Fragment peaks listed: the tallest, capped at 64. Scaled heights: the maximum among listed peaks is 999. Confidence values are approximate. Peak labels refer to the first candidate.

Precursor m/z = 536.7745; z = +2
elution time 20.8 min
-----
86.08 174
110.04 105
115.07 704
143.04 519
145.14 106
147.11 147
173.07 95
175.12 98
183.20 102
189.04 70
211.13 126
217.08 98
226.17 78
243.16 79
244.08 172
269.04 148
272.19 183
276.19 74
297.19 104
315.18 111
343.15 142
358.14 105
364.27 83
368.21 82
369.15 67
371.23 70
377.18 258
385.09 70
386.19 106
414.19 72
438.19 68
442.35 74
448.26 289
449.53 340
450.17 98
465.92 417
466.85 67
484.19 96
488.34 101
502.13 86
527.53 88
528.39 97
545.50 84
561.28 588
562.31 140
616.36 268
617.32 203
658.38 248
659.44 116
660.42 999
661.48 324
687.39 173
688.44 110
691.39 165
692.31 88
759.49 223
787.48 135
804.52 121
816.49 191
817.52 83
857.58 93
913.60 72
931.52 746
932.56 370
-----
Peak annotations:
m/z 115.07: a2
m/z 143.04: b2
m/z 175.12: y1
m/z 244.08: a3
m/z 272.19: b3 or y2
m/z 465.92: y9++
m/z 488.34: b5
m/z 528.39: y5
m/z 616.36: b7
m/z 913.60: y9-NH3
Putative IDs:
- AAEESGAKGPR (confidence 50%)

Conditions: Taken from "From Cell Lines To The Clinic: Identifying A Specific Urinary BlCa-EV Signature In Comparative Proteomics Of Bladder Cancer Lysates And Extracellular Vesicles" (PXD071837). This one is from Homo sapiens. Cleavage enzyme: trypsin. Instrument and fragmentation method: Orbitrap Eclipse, HCD. Low-resolution MS/MS; allow 0.5 m/z on fragment masses.